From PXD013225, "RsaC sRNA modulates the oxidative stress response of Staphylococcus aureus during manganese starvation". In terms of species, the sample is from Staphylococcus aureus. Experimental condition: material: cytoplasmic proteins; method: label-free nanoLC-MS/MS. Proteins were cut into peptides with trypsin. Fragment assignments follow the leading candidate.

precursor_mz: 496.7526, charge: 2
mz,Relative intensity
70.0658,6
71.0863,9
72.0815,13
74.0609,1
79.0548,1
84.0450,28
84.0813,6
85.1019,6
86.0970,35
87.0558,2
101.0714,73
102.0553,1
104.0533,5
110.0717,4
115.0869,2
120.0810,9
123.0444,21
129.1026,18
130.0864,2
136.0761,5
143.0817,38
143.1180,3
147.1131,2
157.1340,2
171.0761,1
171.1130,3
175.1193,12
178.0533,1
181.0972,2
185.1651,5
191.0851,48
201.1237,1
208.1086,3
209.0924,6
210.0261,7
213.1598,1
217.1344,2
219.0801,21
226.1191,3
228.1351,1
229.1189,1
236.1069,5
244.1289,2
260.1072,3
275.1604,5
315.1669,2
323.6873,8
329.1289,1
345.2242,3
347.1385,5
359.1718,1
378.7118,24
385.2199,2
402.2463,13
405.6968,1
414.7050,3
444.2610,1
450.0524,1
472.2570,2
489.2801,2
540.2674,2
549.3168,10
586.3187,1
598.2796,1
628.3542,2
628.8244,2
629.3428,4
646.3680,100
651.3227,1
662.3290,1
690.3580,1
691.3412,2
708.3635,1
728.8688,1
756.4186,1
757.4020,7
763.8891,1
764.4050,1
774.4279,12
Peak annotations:
175.1193 y1 +R
345.2242 y3 +GI
402.2463 y4 +G
549.3168 y5 +F
275.1604 y5 2+
646.3680 y6 +P
323.6873 y6 2+
774.4279 y7 +Q
219.0801 b2 +SM
347.1385 b3 +Q
385.2199 y4-NH3
629.3428 y6-NH3
757.4020 y7-NH3
329.1289 b3-H2O
191.0851 a2
143.1180 int. GI-CO
171.1130 int. GI
226.1191 int. QP
228.1351 int. GGI
260.1072 int. MQ
359.1718 int. PFGG
472.2570 int. PFGGI
70.0658 imm P
84.0450 imm Q-NH3
86.0970 imm L/I
101.0714 imm Q
104.0533 imm M
120.0810 imm F
Hits:
  SMQPFGGIR - 0.99
PTMs: none
Elemental formula: C43H69N13O12S
Theoretical neutral mass: 991.4909 Da
Precursor mass error: -0.3 ppm
Share of listed intensity explained: 65%
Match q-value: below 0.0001
Taxon: Staphylococcus aureus
Observed mass: 991.491 Da
Residues the ladder does not order: S1-M2, G7-I8